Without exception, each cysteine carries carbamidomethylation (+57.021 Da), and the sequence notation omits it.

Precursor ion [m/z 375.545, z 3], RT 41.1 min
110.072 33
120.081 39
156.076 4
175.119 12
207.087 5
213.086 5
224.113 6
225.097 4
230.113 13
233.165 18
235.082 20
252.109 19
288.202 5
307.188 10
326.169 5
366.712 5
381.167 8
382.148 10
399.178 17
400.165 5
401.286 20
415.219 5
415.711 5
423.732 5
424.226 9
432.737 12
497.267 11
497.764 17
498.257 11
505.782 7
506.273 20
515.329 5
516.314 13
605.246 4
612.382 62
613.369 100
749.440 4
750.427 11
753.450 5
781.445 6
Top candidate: LFNHPN[Deamidated]ILR
Match probability: 95%
Modifications: deamidation on N6
Chemical formula: C52H81N15O13
Calculated monoisotopic mass: 1123.6138 Da
Protein match: Serine/threonine-protein kinase 16 (STK16, O75716)
Location: 71-79
Taxon: Homo sapiens
Order taken from the database: none
Annotation:
H immonium	110.072
F immonium	120.081
y1	175.119
int. PN[Deamidated]	213.086
int. NH-CO	224.113
a2	233.165
int. NH	252.109
y2	288.202
y5 2+	307.188
int. PN[Deamidated]I	326.169
int. FNH	399.178
y3	401.286
y7-NH3 2+	424.226
y7 2+	432.737
y8-NH3 2+	497.764
y8 2+	506.273
y4	516.314
y5	613.369
y6	750.427

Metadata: The sample comes from Homo sapiens. Proteolysis was carried out with trypsin. Precursor fragmentation: HCD.